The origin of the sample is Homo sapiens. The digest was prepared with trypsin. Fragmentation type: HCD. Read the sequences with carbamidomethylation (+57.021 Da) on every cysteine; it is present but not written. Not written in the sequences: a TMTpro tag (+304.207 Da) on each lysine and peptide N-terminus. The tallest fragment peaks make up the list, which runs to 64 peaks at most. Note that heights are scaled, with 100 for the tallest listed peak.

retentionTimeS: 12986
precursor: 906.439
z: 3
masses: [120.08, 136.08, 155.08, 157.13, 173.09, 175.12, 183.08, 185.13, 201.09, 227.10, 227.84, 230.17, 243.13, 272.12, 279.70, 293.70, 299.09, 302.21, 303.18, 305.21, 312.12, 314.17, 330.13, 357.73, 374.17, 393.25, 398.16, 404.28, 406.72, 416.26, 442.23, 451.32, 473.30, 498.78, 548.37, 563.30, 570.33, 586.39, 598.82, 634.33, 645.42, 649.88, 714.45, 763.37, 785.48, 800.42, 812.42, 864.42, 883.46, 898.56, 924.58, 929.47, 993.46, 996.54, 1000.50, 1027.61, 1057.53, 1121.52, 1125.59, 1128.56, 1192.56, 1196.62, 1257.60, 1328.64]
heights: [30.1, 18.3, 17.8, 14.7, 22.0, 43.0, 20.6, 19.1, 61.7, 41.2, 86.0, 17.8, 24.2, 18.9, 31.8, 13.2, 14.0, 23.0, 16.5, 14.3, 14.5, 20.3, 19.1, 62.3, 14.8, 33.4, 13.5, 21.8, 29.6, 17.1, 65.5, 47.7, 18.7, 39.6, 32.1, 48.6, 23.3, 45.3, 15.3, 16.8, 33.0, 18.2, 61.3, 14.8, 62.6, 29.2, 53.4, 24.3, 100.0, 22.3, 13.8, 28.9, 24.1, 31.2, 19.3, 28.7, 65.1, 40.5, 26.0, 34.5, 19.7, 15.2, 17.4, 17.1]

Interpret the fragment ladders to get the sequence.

The precursor ion at m/z 906.439 carries charge 3+, so its neutral mass is 2716.295 Da.

Starting from water plus a proton (19.018), the y series reads from the C-terminus:
y1 175.12: +156.10 = R
y2 303.18: +128.06 = Q
y3 416.26: +113.08 = L/I
y4 563.30: +147.04 = M(+15.99)
y5 634.33: +71.03 = A
y6 763.37: +129.04 = E
y7 864.42: +101.05 = T
y8 993.46: +129.04 = E
y(n) 1121.52: +128.06 = possibly Q, or A + G (order not shown)
y(n) 1192.56: +71.04 = A
MH+ minus the last y ion: 1524.74 = an unresolved gap

Take a proton (1.007) as the start and read the b series from the N-terminus:
b1 404.28: +403.27 = V with the terminal +304.21
b(n) 812.42: +408.14 = an unresolved gap
b(n) 883.46: +71.04 = A
b(n) 996.54: +113.08 = L/I
b(n) 1125.59: +129.05 = E
b(n) 1196.62: +71.03 = A

Across the two ladders, b 1196.62 to the complement of y 1192.56: 329.13 = an unresolved gap

So far the sequence reads V<408.14>ALEA<329.13>A<128.06>ETEAM(+15.99)LQR, with masses in place of the unread parts. L stands for leucine or isoleucine, which have the same mass.

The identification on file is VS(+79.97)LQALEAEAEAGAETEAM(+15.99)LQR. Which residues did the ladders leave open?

S(+79.97)LQ weighs 408.141, for the gap of 408.14.
EAE weighs 329.122, for the gap of 329.13.
GA weighs 128.059, for the gap of 128.06.
The whole peptide comes to 2716.295 Da, against 2716.295 measured.

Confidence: confident, 99%
Identified fragments: y1 at 175.12 | y2 at 303.18 | y3 at 416.26 | y4 at 563.30 | y5 at 634.33 | y6 at 763.37 | y7 at 864.42 | y8 at 993.46 | y10 at 1121.52 | y11 at 1192.56 | b1 at 404.28 | b4 at 812.42 | b5 at 883.46 | b6 at 996.54 | b7 at 1125.59 | b8 at 1196.62 | y5-CH4SO at 570.33 | y7-CH4SO at 800.42 | y8-CH4SO at 929.47 | y9-CH4SO at 1000.50 | y10-CH4SO at 1057.53 | y11-CH4SO at 1128.56 | y12-CH4SO at 1257.60 | y13-CH4SO at 1328.64 | b2-H3PO4 at 473.30 | b3-H3PO4 at 586.39 | b4-H3PO4 at 714.45 | b5-H3PO4 at 785.48 | b6-H3PO4 at 898.56 | b7-H3PO4 at 1027.61 | AEA internal at 272.12 | EAE-H2O internal at 312.12 | ALE internal at 314.17 | EAE internal at 330.13 | whole tag at 305.21